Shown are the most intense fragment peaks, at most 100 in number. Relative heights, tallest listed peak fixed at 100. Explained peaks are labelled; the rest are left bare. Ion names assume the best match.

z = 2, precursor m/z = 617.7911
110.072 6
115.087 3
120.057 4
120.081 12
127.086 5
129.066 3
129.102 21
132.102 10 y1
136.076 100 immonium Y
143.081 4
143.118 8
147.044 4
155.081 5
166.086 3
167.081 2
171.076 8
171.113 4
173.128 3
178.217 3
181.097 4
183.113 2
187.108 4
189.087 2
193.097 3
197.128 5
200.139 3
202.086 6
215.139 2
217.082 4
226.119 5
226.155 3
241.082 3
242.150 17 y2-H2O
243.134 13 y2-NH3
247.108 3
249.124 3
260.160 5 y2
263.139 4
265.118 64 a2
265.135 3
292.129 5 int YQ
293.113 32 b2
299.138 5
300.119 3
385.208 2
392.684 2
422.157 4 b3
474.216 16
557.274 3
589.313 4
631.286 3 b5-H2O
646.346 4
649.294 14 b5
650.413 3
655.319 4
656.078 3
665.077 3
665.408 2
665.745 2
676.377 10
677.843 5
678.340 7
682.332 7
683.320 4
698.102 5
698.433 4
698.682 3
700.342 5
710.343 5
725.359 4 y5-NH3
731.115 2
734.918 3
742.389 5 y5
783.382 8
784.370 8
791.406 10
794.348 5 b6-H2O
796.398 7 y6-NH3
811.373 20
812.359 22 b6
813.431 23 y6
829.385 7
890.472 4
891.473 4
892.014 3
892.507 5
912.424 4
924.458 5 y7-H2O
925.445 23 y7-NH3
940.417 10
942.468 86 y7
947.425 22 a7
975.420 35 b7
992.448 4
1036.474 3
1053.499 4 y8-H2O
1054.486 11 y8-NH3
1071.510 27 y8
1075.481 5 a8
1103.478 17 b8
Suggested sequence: YEEARYYQL
Probability correct: 99%
Could also be: none
PTMs: none; Cleavages seen: 8 of 8; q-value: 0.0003; Source protein: BTB/POZ domain-containing protein KCTD15 (KCTD15, Q96SI1); Location: 135-143; Species: Homo sapiens; Residues the ladder does not order: none

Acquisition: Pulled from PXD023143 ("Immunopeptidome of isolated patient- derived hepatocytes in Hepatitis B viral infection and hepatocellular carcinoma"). In terms of species, the sample is from Homo sapiens. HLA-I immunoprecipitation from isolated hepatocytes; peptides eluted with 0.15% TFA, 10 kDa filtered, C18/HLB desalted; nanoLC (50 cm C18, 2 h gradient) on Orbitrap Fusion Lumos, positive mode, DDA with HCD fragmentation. Experimental condition: extract: HLA-I bound peptides (immunoprecipitation). Digestion: none; peptides measured without protease treatment. Acquisition details: instrument Orbitrap Fusion Lumos, fragmentation HCD.